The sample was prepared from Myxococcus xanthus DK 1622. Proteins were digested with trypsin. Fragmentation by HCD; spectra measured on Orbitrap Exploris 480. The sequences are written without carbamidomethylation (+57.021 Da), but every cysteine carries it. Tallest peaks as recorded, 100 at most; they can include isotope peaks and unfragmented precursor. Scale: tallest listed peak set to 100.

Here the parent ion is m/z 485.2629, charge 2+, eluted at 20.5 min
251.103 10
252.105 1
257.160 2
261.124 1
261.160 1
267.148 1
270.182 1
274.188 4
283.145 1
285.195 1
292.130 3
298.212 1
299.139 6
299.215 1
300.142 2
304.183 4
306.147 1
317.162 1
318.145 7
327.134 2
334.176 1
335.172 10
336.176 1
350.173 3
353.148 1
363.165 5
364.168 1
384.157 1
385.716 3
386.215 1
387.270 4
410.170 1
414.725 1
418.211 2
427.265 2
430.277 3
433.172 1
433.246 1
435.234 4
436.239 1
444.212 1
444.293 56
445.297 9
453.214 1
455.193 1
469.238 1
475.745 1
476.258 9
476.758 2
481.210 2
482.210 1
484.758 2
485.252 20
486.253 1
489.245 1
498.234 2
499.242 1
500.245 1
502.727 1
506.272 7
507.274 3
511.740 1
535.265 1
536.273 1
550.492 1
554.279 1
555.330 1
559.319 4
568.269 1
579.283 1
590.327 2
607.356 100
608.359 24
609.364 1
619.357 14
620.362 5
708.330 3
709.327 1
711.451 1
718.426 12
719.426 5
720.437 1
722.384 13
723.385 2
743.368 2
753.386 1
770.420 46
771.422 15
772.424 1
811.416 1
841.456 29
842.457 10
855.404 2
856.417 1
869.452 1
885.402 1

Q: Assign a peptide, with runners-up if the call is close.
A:
1) GAAYYGLVR 0.99

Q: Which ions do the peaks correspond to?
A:
- 274.19: y2
- 387.27: y3
- 444.29: y4
- 607.36: y5
- 304.18: y5++
- 770.42: y6
- 385.72: y6++
- 841.46: y7
- 363.17: b4
- 257.16: y2-NH3
- 427.27: y4-NH3
- 590.33: y5-NH3
- 753.39: y6-NH3
- 335.17: a4
- 476.26: precursor-H2O++
- 270.18: internal GLV
- 299.14: internal YY-CO
- 306.15: internal AAY
- 327.13: internal YY
- 334.18: internal YGL
- 384.16: internal YYG
- 433.25: internal YGLV
- 455.19: internal AYYG
- 300.14: internal YY-CO iso1
- 336.18: a4 iso1
- 364.17: b4 iso1
- 386.22: y6++ iso1
- 445.30: y4 iso1
- 476.76: precursor-H2O++ iso1
- 608.36: y5 iso1
- 609.36: y5 iso2
- 771.42: y6 iso1
- 772.42: y6 iso2
- 842.46: y7 iso1

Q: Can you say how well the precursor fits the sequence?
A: That is an error of +3.4 ppm, since the calculated m/z is 485.2613.

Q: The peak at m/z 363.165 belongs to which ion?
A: Peak m/z 363.165 -> b4: the first 4 residues (GAAY), charge 1+.